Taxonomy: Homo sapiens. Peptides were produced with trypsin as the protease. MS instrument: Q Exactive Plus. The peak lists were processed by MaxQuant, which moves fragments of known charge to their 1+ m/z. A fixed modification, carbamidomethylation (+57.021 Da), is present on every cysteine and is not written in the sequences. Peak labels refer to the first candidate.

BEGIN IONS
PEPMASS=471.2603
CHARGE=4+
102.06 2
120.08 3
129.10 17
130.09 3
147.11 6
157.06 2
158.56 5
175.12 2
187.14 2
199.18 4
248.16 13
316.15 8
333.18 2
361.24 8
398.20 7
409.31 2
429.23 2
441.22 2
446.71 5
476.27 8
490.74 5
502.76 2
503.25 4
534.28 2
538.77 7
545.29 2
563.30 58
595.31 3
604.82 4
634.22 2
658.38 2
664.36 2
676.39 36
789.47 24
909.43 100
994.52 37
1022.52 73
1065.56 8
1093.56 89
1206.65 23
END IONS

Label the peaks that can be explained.
129.10 y1-H2O
130.09 y1-NH3
147.11 y1
248.16 y2
316.15 int LSD
361.24 y3
398.20 b8++
429.23 int LLSD
446.71 b9-NH3++
476.27 y4
502.76 b10-H2O++
503.25 b10-NH3++
538.77 b11-NH3++
545.29 y5-H2O
563.30 y5
595.31 b12-NH3++
658.38 y6-H2O
676.39 y6
789.47 y7
909.43 b9
994.52 a10
1022.52 b10
1065.56 a11
1093.56 b11
1206.65 b12

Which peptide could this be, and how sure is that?
KNGGLGHMNIALLSDLTK
Probability correct: 99%

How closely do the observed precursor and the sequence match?
From the calculated m/z, 471.2608, an error of -1.1 ppm follows.

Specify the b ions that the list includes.
b8, b9, b10, b11 and b12.

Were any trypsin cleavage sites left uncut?
1 in total, after K1.